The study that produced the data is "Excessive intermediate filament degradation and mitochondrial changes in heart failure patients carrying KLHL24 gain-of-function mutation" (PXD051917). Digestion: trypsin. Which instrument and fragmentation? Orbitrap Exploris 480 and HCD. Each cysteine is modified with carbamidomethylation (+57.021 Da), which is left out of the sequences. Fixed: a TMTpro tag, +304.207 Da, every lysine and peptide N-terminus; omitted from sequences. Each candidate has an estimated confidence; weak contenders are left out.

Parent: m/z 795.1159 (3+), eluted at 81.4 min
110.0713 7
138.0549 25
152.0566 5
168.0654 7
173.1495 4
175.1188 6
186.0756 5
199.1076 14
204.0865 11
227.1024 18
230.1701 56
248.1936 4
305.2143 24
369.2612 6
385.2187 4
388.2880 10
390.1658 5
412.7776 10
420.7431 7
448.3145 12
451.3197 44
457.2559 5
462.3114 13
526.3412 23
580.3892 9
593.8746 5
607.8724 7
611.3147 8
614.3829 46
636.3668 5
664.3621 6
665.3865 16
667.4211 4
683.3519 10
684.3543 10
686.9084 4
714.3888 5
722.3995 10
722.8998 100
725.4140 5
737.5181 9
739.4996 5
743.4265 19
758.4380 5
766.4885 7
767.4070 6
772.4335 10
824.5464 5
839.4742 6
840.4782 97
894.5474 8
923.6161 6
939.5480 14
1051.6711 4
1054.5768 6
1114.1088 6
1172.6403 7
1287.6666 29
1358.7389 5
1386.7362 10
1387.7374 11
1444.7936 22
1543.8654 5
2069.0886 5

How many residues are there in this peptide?
A total of 12 residues.

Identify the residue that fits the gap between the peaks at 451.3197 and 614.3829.
That is a gap of 163.0632, so it matches tyrosine (Y) (residue mass 163.0633).

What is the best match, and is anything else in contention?
- KSVQYDDVPEYK [secure]

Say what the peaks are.
451.32 (y1), 614.38 (y2), 743.43 (y3), 840.48 (y4), 420.74 (y4^2+), 939.55 (y5), 1054.58 (y6), 737.52 (b1), 369.26 (b1^2+), 824.55 (b2), 412.78 (b2^2+), 923.62 (b3), 462.31 (b3^2+), 1051.67 (b4), 526.34 (b4^2+), 607.87 (b5^2+), 665.39 (b6^2+), 1444.79 (b7), 722.90 (b7^2+), 1543.87 (b8), 772.43 (b8^2+), 725.41 (y3-H2O), 714.39 (b7-NH3^2+), 199.11 (int. PE-CO), 227.10 (int. PE), 390.17 (int. PEY), 305.21 (tag ion)